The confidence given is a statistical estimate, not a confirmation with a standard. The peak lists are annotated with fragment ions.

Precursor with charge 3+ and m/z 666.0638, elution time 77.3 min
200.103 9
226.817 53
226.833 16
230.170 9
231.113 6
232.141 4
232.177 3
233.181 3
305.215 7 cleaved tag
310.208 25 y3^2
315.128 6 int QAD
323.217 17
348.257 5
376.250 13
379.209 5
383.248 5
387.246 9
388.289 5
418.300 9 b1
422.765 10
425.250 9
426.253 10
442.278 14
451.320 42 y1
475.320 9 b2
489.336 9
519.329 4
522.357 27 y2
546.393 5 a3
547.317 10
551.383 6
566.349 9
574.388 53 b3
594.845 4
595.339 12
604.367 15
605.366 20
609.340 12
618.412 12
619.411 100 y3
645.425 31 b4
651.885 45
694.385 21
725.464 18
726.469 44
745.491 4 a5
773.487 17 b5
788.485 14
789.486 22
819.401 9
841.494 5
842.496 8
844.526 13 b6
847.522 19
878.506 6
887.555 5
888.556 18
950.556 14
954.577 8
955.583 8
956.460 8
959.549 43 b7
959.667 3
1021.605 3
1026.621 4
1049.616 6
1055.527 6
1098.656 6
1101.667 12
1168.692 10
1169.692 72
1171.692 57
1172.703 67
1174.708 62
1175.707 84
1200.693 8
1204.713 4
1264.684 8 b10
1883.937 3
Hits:
#1 (tmtpro)-LGVAQADFTGLPAK(tmtpro), probability 99%
Modified residues: a TMTpro tag on the N-terminus and a TMTpro tag on K14
Monoisotopic mass: 1995.1650 Da
Error: +2.3 ppm
Share of listed intensity explained: 29%
Stretches of unproven order: F8-G10
Probable co-eluting peptide: (tmtpro)-AIDALVPIGR, 2+, precursor 664.91. Ions: 232.141: y2, 442.278: y4, 489.336: b2, 604.367: b3, 725.464: y7, 788.485: b5, 887.555: b6

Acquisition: The sample was digested using trypsin. Data acquired on Orbitrap Fusion Lumos.